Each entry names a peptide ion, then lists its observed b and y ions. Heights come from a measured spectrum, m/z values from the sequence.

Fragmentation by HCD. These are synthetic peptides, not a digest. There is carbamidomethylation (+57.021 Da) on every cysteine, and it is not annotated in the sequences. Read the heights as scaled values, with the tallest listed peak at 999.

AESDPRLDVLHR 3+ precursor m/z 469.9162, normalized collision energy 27
175.119 20 y1
201.087 120 b2
403.146 20 b4
503.301 999 y8 2+
524.330 20 y4
604.331 260 y10 2+
668.852 80 y11 2+

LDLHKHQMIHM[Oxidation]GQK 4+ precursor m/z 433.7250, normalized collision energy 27
147.113 207 y1
229.118 190 b2
240.134 34 b4 2+
308.647 34 y5 2+
332.193 69 y3
365.189 34 y6 2+
375.848 69 y9 3+
418.557 86 b10 3+
464.233 413 y11 3+
479.228 103 y4
494.739 34 y8 2+
501.927 413 y12 3+
502.261 379 b8 2+
529.262 86 b13 3+
540.270 999 y13 3+
558.803 34 b9 2+
563.268 190 y9 2+
607.356 17 b5
616.287 121 y5
627.332 207 b10 2+
695.845 121 y11 2+
729.371 69 y6
752.387 52 y12 2+
860.412 52 y7

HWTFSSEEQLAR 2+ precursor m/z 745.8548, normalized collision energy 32
175.119 170 y1
246.156 30 y2
324.146 889 b2
359.240 20 y3
425.193 50 b3
487.299 80 y4
572.262 10 b4
616.341 70 y5
659.294 10 b5
677.325 10 y11 2+
832.416 100 y7
919.448 190 y8
1066.516 310 y9
1132.469 20 b9
1167.564 999 y10
1353.643 350 y11